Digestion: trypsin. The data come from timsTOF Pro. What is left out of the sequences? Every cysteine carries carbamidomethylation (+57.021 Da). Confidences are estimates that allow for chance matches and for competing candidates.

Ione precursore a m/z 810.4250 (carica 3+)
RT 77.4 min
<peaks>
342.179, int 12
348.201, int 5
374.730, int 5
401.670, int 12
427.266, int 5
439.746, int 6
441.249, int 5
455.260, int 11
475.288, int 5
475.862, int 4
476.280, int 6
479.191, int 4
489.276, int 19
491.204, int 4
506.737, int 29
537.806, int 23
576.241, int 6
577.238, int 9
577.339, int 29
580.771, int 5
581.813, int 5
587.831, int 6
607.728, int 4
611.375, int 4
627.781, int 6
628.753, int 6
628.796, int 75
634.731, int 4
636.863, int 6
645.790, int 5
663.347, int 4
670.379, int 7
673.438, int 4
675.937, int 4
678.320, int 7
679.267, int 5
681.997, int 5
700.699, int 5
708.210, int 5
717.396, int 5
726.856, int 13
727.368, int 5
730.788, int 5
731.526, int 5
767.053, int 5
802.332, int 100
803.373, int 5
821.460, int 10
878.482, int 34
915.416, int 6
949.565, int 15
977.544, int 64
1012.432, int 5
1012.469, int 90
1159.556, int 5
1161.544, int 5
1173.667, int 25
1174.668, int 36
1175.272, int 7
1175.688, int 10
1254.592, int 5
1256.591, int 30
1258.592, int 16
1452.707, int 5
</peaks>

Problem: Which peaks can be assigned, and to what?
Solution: int PFP (342.179) | y7²⁺ (401.670) | b9²⁺ (439.746) | int PVPF (441.249) | int PFPI (455.260) | y4 (479.191) | b10²⁺ (489.276) | y9²⁺ (506.737) | b11²⁺ (537.806) | y5 (576.241) | b6 (577.339) | y11²⁺ (628.796) | y13²⁺ (726.856) | y7 (802.332) | b8 (821.460) | b9 (878.482) | y8 (915.416) | b10 (977.544) | y9 (1012.469) | b12 (1173.667) | b12 isotope (1174.668) | y11 (1256.591) | y13 (1452.707)

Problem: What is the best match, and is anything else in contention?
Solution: AVVHGILMGVPVPFPIPEPDGCK
Assignment confidence: confident
Could also be: nothing close